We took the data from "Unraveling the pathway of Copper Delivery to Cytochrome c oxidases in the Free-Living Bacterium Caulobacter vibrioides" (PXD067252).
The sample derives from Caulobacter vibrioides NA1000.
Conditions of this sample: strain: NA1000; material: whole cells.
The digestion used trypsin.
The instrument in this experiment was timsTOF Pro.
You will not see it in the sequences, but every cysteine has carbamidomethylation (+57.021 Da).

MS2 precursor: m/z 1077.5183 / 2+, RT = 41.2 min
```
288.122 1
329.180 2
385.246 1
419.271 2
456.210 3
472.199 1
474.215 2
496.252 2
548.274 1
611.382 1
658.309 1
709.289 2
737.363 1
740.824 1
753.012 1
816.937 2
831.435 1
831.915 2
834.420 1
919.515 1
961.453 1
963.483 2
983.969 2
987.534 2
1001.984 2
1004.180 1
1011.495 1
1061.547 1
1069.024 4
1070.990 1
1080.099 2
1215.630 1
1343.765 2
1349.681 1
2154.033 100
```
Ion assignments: b3 288.122, b5-H2O 456.210, b5 474.215, b7 658.309, y15-H2O²⁺ 831.915, precursor-NH3²⁺ 1069.024, y12 1349.681, precursor 2154.033
Best candidate: ETGVSPSFDEMKEALDLASK, 60%
Measured neutral mass: 2153.022 Da